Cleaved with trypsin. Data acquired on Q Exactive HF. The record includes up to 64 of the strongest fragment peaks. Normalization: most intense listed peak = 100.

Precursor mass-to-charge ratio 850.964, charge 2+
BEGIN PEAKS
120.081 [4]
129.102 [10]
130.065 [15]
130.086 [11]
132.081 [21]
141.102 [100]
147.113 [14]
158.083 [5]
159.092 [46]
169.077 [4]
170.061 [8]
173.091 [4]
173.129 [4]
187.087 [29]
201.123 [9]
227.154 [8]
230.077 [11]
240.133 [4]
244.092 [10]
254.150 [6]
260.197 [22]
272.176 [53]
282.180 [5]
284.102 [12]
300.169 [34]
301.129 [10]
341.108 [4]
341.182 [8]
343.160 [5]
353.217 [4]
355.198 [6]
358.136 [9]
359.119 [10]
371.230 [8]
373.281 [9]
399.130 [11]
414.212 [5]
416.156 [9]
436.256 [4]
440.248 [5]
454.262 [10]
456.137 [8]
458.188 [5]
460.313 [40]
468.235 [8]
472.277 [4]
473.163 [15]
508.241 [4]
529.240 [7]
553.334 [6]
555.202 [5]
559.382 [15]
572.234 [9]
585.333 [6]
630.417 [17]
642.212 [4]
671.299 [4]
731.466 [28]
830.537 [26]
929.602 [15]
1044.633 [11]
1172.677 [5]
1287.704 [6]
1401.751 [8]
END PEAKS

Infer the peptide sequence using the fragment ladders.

The precursor is at m/z 850.964, its charge is 2+, and its neutral mass is 1699.913 Da.

From a start of water plus a proton (19.018), the y ions read from the C-terminal end:
y1 147.113: +128.095 = K
y2 260.197: +113.084 = L/I
y3 373.281: +113.084 = L/I
y4 460.313: +87.032 = S
y5 559.382: +99.069 = V
y6 630.417: +71.035 = A
y7 731.466: +101.049 = T
y8 830.537: +99.071 = V
y9 929.602: +99.065 = V
y10 1044.633: +115.031 = D
y11 1172.677: +128.044 = Q
y12 1287.704: +115.027 = D
y13 1401.751: +114.047 = N
MH+ - last y ion: 299.17 = a gap (could be L/I + W, in either order)

We read the b series from the N-terminus, starting from a proton (1.007):
b2 300.169: +299.162 = a gap (could be L/I + W, in either order)
b3 414.212: +114.043 = N
b4 529.240: +115.028 = D

From these steps alone: (299.162 Da)NDQDVVTAVSLLK. L stands for leucine or isoleucine, which have the same mass.

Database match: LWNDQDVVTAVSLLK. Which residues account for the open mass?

LW accounts for the 299.162 gap (calc. 299.163).
Whole peptide: calculated 1699.914 Da, measured 1699.913.

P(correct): 99%
Labelled peaks: 272.176 (a2); 159.092 (imm W); 460.313 (y4); 300.169 (b2); 731.466 (y7); 830.537 (y8); 260.197 (y2); 630.417 (y6); 559.382 (y5); 473.163 (int. NDQD); 929.602 (y9); 147.113 (y1); 1044.633 (y10); 230.077 (int. ND); 130.086 (y1-NH3); 301.129 (int. WN); 244.092 (int. DQ); 129.102 (y1-H2O); 359.119 (int. DQD); 416.156 (int. WND); 201.123 (int. VT); 358.136 (int. NDQ); 373.281 (y3); 371.230 (int. VVTA); 1401.751 (y13); 529.240 (b4); 1287.704 (y12); 458.188 (int. DQDV); 1172.677 (y11); 414.212 (b3); 343.160 (int. QDV); 173.091 (int. TA); 173.129 (int. VT-CO)